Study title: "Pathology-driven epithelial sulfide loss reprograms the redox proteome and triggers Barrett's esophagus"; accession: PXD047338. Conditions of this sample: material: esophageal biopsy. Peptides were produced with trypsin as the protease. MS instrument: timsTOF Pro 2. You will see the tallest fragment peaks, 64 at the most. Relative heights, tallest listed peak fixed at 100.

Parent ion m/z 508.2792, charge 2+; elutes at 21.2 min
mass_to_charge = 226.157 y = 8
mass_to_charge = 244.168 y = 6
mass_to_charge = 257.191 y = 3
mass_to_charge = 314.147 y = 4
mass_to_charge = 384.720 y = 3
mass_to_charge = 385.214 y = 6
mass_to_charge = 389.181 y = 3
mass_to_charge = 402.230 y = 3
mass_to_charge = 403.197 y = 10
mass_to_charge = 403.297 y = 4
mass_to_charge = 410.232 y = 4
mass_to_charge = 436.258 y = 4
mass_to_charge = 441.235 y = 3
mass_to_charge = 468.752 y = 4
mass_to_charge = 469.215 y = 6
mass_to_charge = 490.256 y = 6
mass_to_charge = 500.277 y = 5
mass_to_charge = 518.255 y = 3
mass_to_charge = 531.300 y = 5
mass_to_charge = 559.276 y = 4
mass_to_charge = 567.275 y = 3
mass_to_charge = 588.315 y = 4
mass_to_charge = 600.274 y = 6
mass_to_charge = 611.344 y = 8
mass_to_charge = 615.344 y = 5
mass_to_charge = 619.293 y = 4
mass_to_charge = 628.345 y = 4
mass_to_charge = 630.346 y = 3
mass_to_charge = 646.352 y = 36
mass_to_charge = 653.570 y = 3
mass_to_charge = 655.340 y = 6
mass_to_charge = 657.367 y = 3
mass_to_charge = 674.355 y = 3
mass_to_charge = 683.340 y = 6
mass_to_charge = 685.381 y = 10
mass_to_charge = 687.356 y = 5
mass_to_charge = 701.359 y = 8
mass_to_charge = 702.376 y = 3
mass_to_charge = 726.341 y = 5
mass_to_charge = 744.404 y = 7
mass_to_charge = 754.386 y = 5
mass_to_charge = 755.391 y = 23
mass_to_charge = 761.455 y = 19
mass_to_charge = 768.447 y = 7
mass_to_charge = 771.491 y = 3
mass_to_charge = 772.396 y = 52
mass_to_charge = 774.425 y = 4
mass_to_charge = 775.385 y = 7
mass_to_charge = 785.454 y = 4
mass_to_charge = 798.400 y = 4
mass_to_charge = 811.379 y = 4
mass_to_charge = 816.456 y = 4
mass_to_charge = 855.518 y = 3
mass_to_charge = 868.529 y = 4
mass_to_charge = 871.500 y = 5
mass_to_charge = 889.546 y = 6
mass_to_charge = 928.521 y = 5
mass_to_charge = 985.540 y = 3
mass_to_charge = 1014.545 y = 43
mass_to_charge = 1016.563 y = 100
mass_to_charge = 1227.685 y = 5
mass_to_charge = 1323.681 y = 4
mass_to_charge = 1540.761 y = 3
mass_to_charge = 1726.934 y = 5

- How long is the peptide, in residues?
  It has 10 residues.

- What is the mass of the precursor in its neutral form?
  Computed: 1014.544 Da. Method: (m/z − 1.00728) × 2.

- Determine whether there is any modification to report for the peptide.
  Nope.

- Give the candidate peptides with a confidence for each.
  SGPKPFSAPK (99%)

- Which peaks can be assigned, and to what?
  {"244.17": "y2", "402.23": "y4", "403.20": "internal PFSA", "436.26": "y8++", "628.35": "y6-H2O", "646.35": "y6", "701.36": "b7", "744.40": "a8", "754.39": "b8-H2O", "772.40": "b8", "871.50": "y8", "928.52": "y9"}

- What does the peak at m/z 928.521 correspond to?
  The ion at m/z 928.521 is y9, corresponding to the last 9 residues (GPKPFSAPK), charge 1+.

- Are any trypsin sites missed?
  No site was missed.